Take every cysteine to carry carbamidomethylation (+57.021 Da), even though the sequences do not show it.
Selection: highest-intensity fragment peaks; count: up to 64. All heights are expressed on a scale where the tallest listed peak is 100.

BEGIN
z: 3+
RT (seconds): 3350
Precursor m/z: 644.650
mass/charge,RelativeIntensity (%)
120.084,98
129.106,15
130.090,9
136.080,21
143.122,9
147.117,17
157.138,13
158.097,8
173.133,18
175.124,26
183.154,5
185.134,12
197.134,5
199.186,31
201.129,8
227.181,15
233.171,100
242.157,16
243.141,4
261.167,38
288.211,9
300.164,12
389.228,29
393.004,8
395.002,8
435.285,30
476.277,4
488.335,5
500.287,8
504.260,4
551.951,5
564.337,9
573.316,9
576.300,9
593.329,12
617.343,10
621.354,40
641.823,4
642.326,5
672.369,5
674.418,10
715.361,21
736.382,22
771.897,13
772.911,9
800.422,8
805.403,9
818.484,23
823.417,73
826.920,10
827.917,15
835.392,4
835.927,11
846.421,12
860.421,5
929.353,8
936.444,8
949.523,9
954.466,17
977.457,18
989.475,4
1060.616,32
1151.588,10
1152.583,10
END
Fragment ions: nothing assigned
Sequences that fit:
1. FLQLFMSDMPKPAFMK as its M+1 isotope (prob. 35%)
2. FLQ[Deamidated]LFMSDMPKPAFMK (prob. 25%)

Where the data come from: Biological source: Homo sapiens. Digested with trypsin. Peptide fragmentation: HCD.